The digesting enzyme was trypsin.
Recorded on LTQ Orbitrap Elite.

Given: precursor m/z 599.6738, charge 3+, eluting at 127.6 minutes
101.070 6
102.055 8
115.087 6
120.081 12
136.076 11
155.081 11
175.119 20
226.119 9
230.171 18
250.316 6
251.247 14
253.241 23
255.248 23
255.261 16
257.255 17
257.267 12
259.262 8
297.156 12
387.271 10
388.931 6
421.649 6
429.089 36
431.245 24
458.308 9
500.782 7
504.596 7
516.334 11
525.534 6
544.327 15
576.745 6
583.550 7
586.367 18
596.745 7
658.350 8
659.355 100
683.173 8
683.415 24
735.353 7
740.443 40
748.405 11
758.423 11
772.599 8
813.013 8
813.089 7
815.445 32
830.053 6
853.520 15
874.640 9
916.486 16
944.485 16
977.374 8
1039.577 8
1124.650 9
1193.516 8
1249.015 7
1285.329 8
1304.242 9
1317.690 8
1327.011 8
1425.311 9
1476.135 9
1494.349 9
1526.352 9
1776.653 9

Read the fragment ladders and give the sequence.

The precursor's neutral mass is 1796.000 Da, given m/z 599.6738 and charge 3+.

y series, read from the C-terminus, starting from water plus a proton (19.018):
y1 175.119: +156.101 = R
y3 387.271: +212.152 = a gap that could be L/I + V
y4 458.308: +71.037 = A
y5 586.367: +128.059 = Q
y6 683.415: +97.048 = P
y7 740.443: +57.028 = G
y8 853.520: +113.077 = L/I
y10 1039.577: +186.057 = a gap that could be A + D, or E + G
Difference between MH+ and the last y ion: 757.43 = residues left unassigned

Take a proton (1.007) as the start and read the b series from the N-terminus:
b2 431.245: +430.238 = a gap that could be N + S, after taking off the terminal +229.16
b3 544.327: +113.082 = L/I
b4 659.355: +115.028 = D
b5 758.423: +99.068 = V
b6 815.445: +57.022 = G
b7 944.485: +129.040 = E

So far the sequence reads [gap 430.238]LDVGELGPQA[gap 212.152]R, with masses in place of the unread parts. I and L are not distinguished.

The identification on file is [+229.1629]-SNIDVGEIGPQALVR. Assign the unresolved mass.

The gap of 430.238 is [+229.1629]-SN, calculated 430.238.
The gap of 212.152 is LV, calculated 212.152.
Peptide mass: 1796.000 Da (calculated).

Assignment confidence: almost certain
Peak assignments: y1+ = 175.119; y3+ = 387.271; y4+ = 458.308; y5+ = 586.367; y6+ = 683.415; y7+ = 740.443; y8+ = 853.520; y10+ = 1039.577; b2+ = 431.245; b3+ = 544.327; b4+ = 659.355; b5+ = 758.423; b6+ = 815.445; b7+ = 944.485; a3+ = 516.334; a7+ = 916.486; internal-GP = 155.081; internal-PQ = 226.119; internal-PQA = 297.156; Q immonium = 101.070; E immonium = 102.055; tag ion = 230.171